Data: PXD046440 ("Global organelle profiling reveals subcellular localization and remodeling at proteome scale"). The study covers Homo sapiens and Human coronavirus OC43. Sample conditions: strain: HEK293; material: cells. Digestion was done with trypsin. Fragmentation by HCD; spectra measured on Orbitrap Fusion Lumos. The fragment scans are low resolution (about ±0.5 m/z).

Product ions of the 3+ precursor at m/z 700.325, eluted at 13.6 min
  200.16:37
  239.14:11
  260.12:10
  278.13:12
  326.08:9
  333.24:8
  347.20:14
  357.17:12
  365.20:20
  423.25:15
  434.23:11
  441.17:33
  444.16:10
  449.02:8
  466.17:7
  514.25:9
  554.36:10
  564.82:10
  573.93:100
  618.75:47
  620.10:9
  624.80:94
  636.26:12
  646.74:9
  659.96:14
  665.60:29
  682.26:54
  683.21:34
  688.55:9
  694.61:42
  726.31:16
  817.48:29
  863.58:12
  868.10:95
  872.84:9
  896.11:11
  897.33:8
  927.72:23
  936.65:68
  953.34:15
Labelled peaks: 333.24 is y3, 434.23 is y4, 620.10 is y6, 573.93 is y10++, 817.48 is y14++, 868.10 is y15++, 936.65 is y16++, 624.80 is y16+++, 365.20 is b3, 466.17 is b4, 953.34 is b8, 564.82 is y10-H2O++, 347.20 is b3-H2O, 449.02 is b4-NH3, 200.16 is a2, 694.61 is parent-H2O+++
Candidates:
  NIHTNEEDQRIEGETGEK	0.90
Calculated monoisotopic mass: 2097.9563 Da
Explained intensity: 58%
Bonds covered: 7 of 17
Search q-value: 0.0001
Protein match: Glutamate-rich protein 5 (ERICH5, Q6P6B1)
Location: 326-343
Organism: Homo sapiens
Residues whose order the peaks leave open: N1-I2, N5-D8, Q9-E12, G13-E14, G16-K18